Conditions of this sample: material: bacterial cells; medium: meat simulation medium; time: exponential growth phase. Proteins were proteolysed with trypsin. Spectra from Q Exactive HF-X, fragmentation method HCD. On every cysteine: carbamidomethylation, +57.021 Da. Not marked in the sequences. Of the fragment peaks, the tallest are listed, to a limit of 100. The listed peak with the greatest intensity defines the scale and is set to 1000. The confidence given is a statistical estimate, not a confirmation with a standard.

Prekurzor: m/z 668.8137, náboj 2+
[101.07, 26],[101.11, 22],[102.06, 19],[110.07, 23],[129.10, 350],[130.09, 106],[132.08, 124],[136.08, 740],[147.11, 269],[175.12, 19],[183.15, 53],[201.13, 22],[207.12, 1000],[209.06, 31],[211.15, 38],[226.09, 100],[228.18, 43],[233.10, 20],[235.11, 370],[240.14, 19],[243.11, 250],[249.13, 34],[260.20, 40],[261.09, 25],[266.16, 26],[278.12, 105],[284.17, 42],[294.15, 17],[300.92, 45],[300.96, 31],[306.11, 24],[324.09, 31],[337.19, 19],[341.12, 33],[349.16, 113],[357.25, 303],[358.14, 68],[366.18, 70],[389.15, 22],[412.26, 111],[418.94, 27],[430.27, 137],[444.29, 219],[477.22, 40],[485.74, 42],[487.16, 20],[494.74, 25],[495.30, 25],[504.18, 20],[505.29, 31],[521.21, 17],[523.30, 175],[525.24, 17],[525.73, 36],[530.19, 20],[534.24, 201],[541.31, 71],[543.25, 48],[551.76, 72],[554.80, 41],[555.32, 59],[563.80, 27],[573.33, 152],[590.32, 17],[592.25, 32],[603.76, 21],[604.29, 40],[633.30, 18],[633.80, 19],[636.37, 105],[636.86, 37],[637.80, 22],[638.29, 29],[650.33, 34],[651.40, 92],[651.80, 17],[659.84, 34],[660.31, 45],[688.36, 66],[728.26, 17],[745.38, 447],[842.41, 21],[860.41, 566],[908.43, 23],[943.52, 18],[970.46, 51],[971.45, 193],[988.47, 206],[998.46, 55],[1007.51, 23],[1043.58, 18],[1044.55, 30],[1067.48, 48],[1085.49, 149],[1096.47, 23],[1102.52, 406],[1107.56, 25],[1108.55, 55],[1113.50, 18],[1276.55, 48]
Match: AYNQDGDESPIK
Certainty: 99%
Other candidates: -
PTMs: none; Elemental formula: C56H85N15O23; Observed mass: 1335.613 Da
Peaks accounted for: {"a2": 207.12, "immonium Y": 136.08, "y8": 860.41, "y7": 745.38, "y10": 1102.52, "b2": 235.11, "y1-H2O": 129.10, "y3": 357.25, "y1": 147.11, "internal-NQ": 243.11, "y4": 444.29, "y9": 988.47, "y9-NH3": 971.45, "y5": 573.33, "y10-NH3": 1085.49, "b3": 349.16, "y1-NH3": 130.09, "internal-YN": 278.12, "y10^2+": 551.76, "internal-NQD": 358.14, "y6": 688.36, "y5-H2O": 555.32, "internal-PI-CO": 183.15, "y9-H2O": 970.46, "y10-NH3^2+": 543.25, "y9-H2O^2+": 485.74, "y2": 260.20, "b4": 477.22, "internal-PI": 211.15, "b5": 592.25, "immonium Q": 101.07, "y9^2+": 494.74, "immonium K": 101.11, "immonium E": 102.06, "y11^2+ M+1": 633.80, "y11^2+": 633.30}